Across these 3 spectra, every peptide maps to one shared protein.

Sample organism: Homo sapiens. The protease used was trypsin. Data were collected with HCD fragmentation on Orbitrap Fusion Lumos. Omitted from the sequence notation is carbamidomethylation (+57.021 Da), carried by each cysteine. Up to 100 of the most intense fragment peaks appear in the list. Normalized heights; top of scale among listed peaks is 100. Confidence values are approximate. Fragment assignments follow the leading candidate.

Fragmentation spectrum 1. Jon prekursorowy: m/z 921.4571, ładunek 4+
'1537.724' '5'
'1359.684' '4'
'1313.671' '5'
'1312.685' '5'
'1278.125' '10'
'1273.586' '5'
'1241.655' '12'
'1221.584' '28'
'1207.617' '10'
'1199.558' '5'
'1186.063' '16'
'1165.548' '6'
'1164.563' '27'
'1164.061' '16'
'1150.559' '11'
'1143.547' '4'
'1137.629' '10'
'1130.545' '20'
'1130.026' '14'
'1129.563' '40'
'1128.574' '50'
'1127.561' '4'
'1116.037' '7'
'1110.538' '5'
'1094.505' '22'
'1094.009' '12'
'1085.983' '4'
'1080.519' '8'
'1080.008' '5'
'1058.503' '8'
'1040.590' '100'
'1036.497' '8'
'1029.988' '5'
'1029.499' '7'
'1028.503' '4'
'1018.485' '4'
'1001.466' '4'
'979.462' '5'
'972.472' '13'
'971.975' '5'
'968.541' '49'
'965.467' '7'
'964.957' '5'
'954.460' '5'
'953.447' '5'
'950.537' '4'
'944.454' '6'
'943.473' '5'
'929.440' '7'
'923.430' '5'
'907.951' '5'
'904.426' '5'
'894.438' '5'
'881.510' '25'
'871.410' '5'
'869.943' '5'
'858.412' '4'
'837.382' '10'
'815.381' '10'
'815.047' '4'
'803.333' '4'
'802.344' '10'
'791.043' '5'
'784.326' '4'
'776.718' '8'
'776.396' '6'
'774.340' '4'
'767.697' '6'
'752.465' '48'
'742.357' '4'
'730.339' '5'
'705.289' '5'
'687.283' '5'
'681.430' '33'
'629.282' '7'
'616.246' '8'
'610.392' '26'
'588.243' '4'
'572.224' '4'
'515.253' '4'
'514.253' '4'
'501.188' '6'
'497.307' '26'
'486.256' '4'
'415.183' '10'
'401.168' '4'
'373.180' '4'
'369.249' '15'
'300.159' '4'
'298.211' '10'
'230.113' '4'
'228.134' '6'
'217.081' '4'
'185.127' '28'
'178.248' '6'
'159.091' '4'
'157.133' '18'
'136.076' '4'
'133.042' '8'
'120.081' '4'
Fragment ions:
- 298.211: y2+ +IR[Label:13C(6)15N(4)]
- 369.249: y3+ +A
- 497.307: y4+ +Q
- 610.392: y5+ +L
- 681.430: y6+ +A
- 752.465: y7+ +A
- 881.510: y8+ +E
- 968.541: y9+ +S
- 1128.574: y10+ +C
- 1241.655: y11+ +L
- 1312.685: y12+ +A
- 185.127: b2+ +LA
- 300.159: b3+ +D
- 415.183: b4+ +D
- 514.253: b5+ +V
- 629.282: b6+ +D
- 742.357: b7+ +L
- 871.410: b8+ +E
- 1036.497: b20++
- 1094.009: b21++ +D
- 1186.063: b23++ +LA
- 791.043: b23+++
- 1221.584: b24++ +A
- 1278.125: b25++ +L
- 1001.466: b29+++
- 950.537: y9-H2O+
- 1127.561: y22-NH3++
- 1080.519: b10-H2O+
- 157.133: a2+
- 486.256: a5+
- 217.081: int. SE
- 228.134: int. QV
- 401.168: int. ADDV
- 133.042: imm. C(cam)
- 1094.505: b21++ M+1
Proposed peptides:
1. LADDVDLEQVANETHGHVGADLAALCSEAALQAIR[Label:13C(6)15N(4)], 99%

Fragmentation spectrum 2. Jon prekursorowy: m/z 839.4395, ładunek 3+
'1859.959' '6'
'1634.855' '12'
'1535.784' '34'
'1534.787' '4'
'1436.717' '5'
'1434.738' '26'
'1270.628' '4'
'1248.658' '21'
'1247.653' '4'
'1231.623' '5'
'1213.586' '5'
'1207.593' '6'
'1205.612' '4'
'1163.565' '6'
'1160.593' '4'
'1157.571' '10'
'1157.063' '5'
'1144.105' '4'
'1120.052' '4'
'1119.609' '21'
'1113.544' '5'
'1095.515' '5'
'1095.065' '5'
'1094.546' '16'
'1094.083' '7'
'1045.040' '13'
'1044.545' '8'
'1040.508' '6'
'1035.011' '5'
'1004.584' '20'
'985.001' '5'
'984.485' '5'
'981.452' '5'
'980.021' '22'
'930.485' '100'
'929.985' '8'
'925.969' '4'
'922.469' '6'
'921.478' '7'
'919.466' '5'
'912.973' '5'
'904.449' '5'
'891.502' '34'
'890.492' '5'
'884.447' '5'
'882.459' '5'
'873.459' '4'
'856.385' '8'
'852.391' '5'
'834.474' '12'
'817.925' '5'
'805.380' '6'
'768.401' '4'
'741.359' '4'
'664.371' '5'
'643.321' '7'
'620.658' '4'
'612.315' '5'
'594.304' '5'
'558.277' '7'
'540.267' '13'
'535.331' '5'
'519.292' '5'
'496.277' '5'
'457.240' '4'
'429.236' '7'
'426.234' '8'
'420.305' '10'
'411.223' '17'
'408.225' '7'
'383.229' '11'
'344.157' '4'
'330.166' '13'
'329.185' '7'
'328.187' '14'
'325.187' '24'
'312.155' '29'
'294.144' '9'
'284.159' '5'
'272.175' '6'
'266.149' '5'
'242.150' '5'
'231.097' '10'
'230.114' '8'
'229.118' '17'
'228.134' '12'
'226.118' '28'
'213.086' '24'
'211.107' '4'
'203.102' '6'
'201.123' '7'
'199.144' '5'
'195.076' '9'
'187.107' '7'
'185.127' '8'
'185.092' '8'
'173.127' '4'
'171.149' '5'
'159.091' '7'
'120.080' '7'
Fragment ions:
- 185.127: y1+ +R[Label:13C(6)15N(4)]
- 420.305: y3+ +VK[Label:13C(6)15N(2)]
- 535.331: y4+ +D
- 664.371: y5+ +E
- 834.474: y7+ +GL
- 891.502: y8+ +G
- 1004.584: y9+ +I
- 1119.609: y10+ +D
- 1248.658: y11+ +E
- 1434.738: y12+ +W
- 1535.784: y13+ +T
- 768.401: y13++
- 1634.855: y14+ +V
- 817.925: y14++
- 1859.959: y16+ +PQ
- 930.485: y16++
- 980.021: y17++ +V
- 1044.545: y18++ +E
- 1094.083: y19++ +V
- 231.097: b2+ +ET
- 330.166: b3+ +V
- 429.236: b4+ +V
- 558.277: b5+ +E
- 882.459: b8+ +VPQ
- 1231.623: y11-NH3+
- 921.478: y16-H2O++
- 213.086: b2-H2O+
- 312.155: b3-H2O+
- 411.223: b4-H2O+
- 540.267: b5-H2O+
- 203.102: a2+
- 171.149: int. VV-CO
- 173.127: int. TV-CO
- 199.144: int. VV
- 201.123: int. TV
- 211.107: int. VE-H2O
- 226.118: int. PQ
- 228.134: int. QV
- 229.118: int. VE
- 325.187: int. VPQ
- 328.187: int. VVE
- 329.185: int. QVT
- 426.234: int. PQVT
- 612.315: int. PQVTW
- 741.359: int. PQVTWE
- 159.091: imm. W
- 1045.040: y18++ M+1
Proposed peptides:
1. ETVVEVPQVTWEDIGGLEDVK[Label:13C(6)15N(2)]R[Label:13C(6)15N(4)], 99%

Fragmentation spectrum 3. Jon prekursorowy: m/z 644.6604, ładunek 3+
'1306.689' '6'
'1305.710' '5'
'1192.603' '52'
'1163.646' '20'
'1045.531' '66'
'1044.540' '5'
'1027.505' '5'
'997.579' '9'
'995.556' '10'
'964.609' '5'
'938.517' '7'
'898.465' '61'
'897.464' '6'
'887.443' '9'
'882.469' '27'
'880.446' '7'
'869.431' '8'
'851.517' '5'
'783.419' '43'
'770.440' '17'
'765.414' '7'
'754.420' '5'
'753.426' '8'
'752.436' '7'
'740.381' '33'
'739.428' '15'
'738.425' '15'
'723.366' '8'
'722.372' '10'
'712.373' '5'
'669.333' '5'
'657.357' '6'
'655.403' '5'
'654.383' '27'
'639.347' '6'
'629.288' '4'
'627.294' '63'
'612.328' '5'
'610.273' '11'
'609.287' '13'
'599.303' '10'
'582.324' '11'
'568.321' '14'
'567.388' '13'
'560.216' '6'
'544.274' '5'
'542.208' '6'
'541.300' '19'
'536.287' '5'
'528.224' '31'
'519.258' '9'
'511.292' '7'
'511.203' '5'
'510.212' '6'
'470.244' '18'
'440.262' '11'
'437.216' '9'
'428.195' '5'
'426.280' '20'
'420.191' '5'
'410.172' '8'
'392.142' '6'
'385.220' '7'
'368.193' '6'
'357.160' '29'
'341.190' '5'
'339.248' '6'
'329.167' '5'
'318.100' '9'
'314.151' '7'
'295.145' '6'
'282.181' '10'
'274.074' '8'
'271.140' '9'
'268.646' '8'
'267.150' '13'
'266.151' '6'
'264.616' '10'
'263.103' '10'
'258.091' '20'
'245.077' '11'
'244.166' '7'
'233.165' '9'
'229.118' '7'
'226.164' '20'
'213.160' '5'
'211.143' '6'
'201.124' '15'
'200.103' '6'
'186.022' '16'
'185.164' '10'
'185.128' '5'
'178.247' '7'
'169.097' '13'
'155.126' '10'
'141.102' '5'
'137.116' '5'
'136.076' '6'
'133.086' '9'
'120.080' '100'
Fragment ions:
- 155.126: y1+ +K[Label:13C(6)15N(2)]
- 226.164: y2+ +A
- 339.248: y3+ +I
- 426.280: y4+ +S
- 541.300: y5+ +D
- 654.383: y6+ +L
- 898.465: y8+ +DE
- 1045.531: y9+ +F
- 1192.603: y10+ +F
- 200.103: b2+ +QA
- 271.140: b3+ +A
- 368.193: b4+ +P
- 528.224: b5+ +C
- 627.294: b6+ +V
- 740.381: b7+ +L
- 887.443: b8+ +F
- 137.116: y1-H2O+
- 765.414: y7-H2O+
- 880.446: y8-H2O+
- 1027.505: y9-H2O+
- 510.212: b5-H2O+
- 511.203: b5-NH3+
- 609.287: b6-H2O+
- 610.273: b6-NH3+
- 722.372: b7-H2O+
- 869.431: b8-H2O+
- 141.102: int. AP-CO
- 169.097: int. AP
- 185.128: int. IA
- 185.164: int. VL-CO
- 201.124: int. SI
- 213.160: int. VL
- 229.118: int. LD
- 245.077: int. DE
- 258.091: int. PC
- 263.103: int. FD
- 267.150: int. FF-CO
- 295.145: int. FF
- 357.160: int. PCV
- 410.172: int. FFD
- 428.195: int. APCV
- 470.244: int. PCVL
- 120.080: imm. F
Proposed peptides:
1. QAAPCVLFFDELDSIAK[Label:13C(6)15N(2)], 99%

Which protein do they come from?
Transitional endoplasmic reticulum ATPase (VCP, P55072).

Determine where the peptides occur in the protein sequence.
LADDVDLEQVANETHGHVGADLAALCSEAALQAIR (390-424), ETVVEVPQVTWEDIGGLEDVKR (466-487), QAAPCVLFFDELDSIAK (568-584).

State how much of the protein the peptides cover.
They cover 74 of 806 residues (9%).